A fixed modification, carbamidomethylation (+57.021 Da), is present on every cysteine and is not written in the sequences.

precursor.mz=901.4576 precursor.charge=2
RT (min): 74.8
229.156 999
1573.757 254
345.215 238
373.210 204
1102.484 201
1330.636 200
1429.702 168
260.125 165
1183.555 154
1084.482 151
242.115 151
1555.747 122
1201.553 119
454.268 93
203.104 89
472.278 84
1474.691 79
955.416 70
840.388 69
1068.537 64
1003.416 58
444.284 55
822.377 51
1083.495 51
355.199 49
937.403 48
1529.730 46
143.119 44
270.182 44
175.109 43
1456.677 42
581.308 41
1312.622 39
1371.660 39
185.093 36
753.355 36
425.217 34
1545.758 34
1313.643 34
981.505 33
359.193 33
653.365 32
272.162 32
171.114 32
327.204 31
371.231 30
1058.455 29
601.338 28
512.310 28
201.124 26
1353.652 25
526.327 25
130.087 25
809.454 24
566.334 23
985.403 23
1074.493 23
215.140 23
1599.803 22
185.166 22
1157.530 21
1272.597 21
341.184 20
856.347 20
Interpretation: TTGIVFDSGDGVSHTVPI
Estimated probability: 99%
Modified residues: none
Elemental formula: C79H124N20O28
Theoretical neutral mass: 1800.8894 Da
Precursor mass error: +6.2 ppm
Bond coverage: 12 of 17
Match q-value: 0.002
Measured neutral mass: 1800.901 Da
Assignments:
229.156 999 y2
1573.757 254 b16
345.215 238 a4
373.210 204 b4
1102.484 201 ?
1330.636 200 y13
1429.702 168 y14
260.125 165 b3
1183.555 154 y12
1084.482 151 ?
242.115 151 b3-H2O
1555.747 122 b16-H2O
1201.553 119 ?
454.268 93 b5-H2O
203.104 89 b2
472.278 84 b5
1474.691 79 b15
955.416 70 ?
840.388 69 ?
1068.537 64 y11
1003.416 58 ?
444.284 55 a5
822.377 51 ?
1083.495 51 ?
355.199 49 b4-H2O
937.403 48 ?
1529.730 46 ?
143.119 44 internal-GI-CO
270.182 44 internal-GIV
175.109 43 a2
1456.677 42 b15-H2O
581.308 41 ?
1312.622 39 y13-H2O
1371.660 39 ?
185.093 36 b2-H2O
753.355 36 ?
425.217 34 internal-VSHT
1545.758 34 a16
1313.643 34 ?
981.505 33 y10
359.193 33 ?
653.365 32 y6
272.162 32 internal-TGI
171.114 32 internal-GI
327.204 31 ?
371.231 30 internal-TGIV
1058.455 29 ?
601.338 28 b6-H2O
512.310 28 ?
201.124 26 internal-TV
1353.652 25 ?
526.327 25 ?
130.087 25 ?
809.454 24 y8
566.334 23 y5
985.403 23 ?
1074.493 23 ?
215.140 23 ?
1599.803 22 y16
185.166 22 ?
1157.530 21 ?
1272.597 21 ?
341.184 20 ?
856.347 20 ?

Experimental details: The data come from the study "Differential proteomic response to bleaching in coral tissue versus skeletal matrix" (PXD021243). The sample: organism: Montipora capitata; material: skeletal matrix; treatment: non-bleached. Digestion was done with trypsin. Setup: Q Exactive, HCD.